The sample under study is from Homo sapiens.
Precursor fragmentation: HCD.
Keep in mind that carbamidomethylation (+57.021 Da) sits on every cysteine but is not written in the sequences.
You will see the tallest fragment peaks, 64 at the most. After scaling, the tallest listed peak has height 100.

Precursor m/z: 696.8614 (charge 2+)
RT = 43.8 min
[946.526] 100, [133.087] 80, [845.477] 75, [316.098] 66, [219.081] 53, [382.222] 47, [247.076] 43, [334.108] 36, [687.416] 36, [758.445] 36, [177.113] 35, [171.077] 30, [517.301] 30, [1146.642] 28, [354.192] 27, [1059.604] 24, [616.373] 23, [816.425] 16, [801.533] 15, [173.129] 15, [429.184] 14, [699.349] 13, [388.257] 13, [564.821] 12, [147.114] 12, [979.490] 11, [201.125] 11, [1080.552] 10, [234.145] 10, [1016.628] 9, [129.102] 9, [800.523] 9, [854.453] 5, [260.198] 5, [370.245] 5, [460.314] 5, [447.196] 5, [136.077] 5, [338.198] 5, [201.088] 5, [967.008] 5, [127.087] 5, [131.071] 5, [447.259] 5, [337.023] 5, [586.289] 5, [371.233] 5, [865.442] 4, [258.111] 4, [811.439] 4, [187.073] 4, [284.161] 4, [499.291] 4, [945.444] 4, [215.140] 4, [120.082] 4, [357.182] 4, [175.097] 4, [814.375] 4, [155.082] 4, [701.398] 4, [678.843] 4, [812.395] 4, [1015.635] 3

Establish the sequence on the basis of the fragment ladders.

The precursor has m/z 696.8614 and charge 2+, which gives a neutral mass of 1391.708 Da.

Beginning at water plus a proton (19.018), read the y ions from the C-terminus:
y1 147.114: +128.096 = K
y2 260.198: +113.084 = L/I
y3 388.257: +128.059 = Q
y4 517.301: +129.044 = E
y5 616.373: +99.072 = V
y7 758.445: +142.072 = a mass that would fit A + A
y8 845.477: +87.032 = S
y9 946.526: +101.049 = T
y10 1059.604: +113.078 = L/I
y11 1146.642: +87.038 = S
From the final y ion to the whole peptide (MH+): 246.07 = a gap that may be D + M (this step gives no order)

Here is the b series, read from the N-terminus and starting from a proton (1.007):
b2 247.076: +246.069 = a gap that may be D + M (this step gives no order)
b3 334.108: +87.032 = S
b4 447.196: +113.088 = L/I

Combined: {246.069}SLTS{142.072}VEQLK. These steps give only the mass of each gap. Mass does not tell L from I, so L stands for either.

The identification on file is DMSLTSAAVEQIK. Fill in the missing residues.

246.069: DM, 246.067 by calculation
142.072: AA, 142.074 by calculation
Calculated mass 1391.697 Da; observed 1391.708 Da.

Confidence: 0.99
Fragment annotation:
y1-H2O	129.102
y1	147.114
internal SL-CO	173.129
internal SL	201.125
internal LT	215.140
a2	219.081
b2	247.076
internal EQ	258.111
y2	260.198
b3-H2O	316.098
b3	334.108
y3-H2O	370.245
y3-NH3	371.233
y3	388.257
b4-H2O	429.184
b4	447.196
y4-H2O	499.291
y4	517.301
y11-H2O^2+	564.821
y5	616.373
y7	758.445
y8	845.477
y9	946.526
y10	1059.604
y11	1146.642